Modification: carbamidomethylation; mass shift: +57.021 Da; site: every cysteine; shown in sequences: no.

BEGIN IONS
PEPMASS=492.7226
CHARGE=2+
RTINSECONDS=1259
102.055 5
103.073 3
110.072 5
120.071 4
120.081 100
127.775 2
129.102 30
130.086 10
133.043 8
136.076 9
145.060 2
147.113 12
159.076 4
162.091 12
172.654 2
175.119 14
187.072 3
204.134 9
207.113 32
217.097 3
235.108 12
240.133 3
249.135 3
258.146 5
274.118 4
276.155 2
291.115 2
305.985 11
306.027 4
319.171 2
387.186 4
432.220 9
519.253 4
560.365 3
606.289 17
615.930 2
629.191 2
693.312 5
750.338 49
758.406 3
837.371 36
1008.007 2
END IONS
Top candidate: FSGSSSGAER
Confidence in the match: almost certain, 99%
Runners-up: none
Calculated monoisotopic mass: 983.4308 Da
Mass error: -0.2 ppm
Matched intensity: 64%
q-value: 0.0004
Protein: Immunoglobulin lambda variable 4-69 (IGLV4-69, A0A075B6H9)
Species: Homo sapiens
Order not shown by the fragments: G7-E9
Annotation:
| m/z | ion |
|---|---|
| 120.081 | F immonium |
| 750.338 | y8 |
| 837.371 | y9 |
| 207.113 | a2 |
| 606.289 | y6 |
| 175.119 | y1 |
| 235.108 | b2 |
| 432.220 | y4 |
| 102.055 | E immonium |
| 693.312 | y7 |
| 519.253 | y5 |
| 274.118 | b3-H2O |
| 217.097 | b2-H2O |
| 145.060 | int SG |

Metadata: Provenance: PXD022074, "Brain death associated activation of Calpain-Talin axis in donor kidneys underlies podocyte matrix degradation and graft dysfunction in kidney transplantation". The sample is from Homo sapiens. Sample details: run type: fraction series; material: kidney cortex biopsy, pooled; fraction: gel slice 19. For digestion, trypsin was used. The peptides were measured on Q Exactive HF.